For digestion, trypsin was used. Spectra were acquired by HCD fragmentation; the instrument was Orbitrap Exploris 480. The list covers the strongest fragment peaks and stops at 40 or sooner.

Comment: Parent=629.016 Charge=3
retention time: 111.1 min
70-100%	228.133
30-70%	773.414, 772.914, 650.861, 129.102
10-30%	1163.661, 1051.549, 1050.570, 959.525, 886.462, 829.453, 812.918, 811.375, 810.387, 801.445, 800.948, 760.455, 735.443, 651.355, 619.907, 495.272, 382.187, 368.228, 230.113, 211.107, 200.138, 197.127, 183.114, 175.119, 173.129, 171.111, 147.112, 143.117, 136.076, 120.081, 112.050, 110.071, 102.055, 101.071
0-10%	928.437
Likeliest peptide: INIPFHIAEDPLHAVAK (99%)
Monoisotopic mass: 1884.0258 Da
Share of listed intensity explained: 69%
Backbone bonds with an ion: 8 of 16
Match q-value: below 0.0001
Neutral mass: 1884.026 Da
Stretches of unproven order: P4-F5, A8-D10, P11-A16
Explained peaks:
ion	m/z
y1	147.112
y7	735.443
y7^2	368.228
y10	1050.570
y11	1163.661
y12^2	650.861
y14^2	772.914
y15^2	829.453
y16^2	886.462
b2	228.133
y1-H2O	129.102
b2-NH3	211.107
a2	200.138
int. AV-CO	143.117
int. AV	171.111
int. PFH	382.187
int. IPFH	495.272
imm E	102.055
imm H	110.071
imm F	120.081
y14^2+i	773.414